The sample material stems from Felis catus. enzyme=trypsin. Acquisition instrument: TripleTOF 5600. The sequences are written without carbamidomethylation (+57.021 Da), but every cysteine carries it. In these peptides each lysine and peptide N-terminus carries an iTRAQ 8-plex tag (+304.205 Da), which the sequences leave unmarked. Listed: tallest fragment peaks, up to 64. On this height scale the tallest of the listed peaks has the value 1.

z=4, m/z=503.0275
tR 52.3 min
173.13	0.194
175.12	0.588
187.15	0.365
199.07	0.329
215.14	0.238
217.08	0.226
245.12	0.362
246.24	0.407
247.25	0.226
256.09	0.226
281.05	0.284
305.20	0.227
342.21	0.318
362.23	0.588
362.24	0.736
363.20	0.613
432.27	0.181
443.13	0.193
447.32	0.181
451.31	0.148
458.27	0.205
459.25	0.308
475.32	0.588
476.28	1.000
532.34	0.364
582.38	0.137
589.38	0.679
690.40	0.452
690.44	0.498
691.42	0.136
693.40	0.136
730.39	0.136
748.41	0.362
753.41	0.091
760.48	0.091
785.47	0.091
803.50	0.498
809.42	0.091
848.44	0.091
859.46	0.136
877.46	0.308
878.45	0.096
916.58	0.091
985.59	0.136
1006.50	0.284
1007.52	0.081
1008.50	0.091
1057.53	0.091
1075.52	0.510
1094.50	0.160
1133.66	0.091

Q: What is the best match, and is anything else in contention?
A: GLGTDEESILTLLTSR
Conf.: 99%

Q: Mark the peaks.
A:
m/z 476.28: y4
m/z 589.38: y5
m/z 363.20: y3
m/z 175.12: y1
m/z 362.23: b1
m/z 475.32: b2
m/z 1075.52: b8-H2O
m/z 803.50: y7
m/z 187.15: int. LT-CO
m/z 532.34: b3
m/z 245.12: y2-NH3
m/z 748.41: b5
m/z 877.46: b6
m/z 459.25: y4-NH3
m/z 1006.50: b7
m/z 215.14: int. LT
m/z 458.27: y4-H2O
m/z 447.32: a2
m/z 730.39: b5-H2O
m/z 859.46: b6-H2O
m/z 985.59: y9-H2O
m/z 785.47: y7-H2O
m/z 916.58: y8